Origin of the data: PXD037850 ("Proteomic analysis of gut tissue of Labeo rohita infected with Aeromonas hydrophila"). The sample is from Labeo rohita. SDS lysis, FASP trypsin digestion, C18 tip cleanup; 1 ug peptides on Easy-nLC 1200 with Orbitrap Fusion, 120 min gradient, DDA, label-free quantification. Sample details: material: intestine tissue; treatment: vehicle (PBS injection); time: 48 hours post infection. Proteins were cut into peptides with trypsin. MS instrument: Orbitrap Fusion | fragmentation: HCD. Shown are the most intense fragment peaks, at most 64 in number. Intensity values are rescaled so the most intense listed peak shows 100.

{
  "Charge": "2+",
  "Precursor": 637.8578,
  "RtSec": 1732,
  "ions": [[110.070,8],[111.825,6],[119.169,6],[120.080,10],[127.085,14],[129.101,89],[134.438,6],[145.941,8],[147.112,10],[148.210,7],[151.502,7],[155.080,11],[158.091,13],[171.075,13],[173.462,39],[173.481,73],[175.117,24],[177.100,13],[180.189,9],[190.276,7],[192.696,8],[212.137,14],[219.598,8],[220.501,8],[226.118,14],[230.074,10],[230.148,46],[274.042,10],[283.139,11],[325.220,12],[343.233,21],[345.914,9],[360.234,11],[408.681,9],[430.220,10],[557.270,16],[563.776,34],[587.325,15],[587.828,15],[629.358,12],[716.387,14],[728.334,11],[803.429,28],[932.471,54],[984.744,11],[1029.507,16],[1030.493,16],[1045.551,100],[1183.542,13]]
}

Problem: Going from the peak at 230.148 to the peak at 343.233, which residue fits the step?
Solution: The match is leucine or isoleucine (L/I): gap 113.085, residue mass 113.084.

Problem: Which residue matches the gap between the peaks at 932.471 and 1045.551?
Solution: A difference of 113.080 is observed; it matches leucine or isoleucine (L/I), residue mass 113.084.

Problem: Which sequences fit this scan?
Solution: {"TKLESSNQVLR": 0.99}

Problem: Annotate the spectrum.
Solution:
  175.117 y1
  803.429 y7
  932.471 y8
  1045.551 y9
  587.325 y10(2+)
  230.148 b2
  343.233 b3
  158.091 y1-NH3
  212.137 b2-H2O
  325.220 b3-H2O
  587.828 y10(2+) 13C

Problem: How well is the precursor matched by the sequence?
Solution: The mass error is +1.6 ppm, as the calculated m/z is 637.8568.

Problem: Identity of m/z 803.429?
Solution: The m/z 803.429 peak is y7, meaning the last 7 residues (SSNQVLR), charge 1+.

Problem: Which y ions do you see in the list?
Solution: y1, y7, y8, y9 and y10.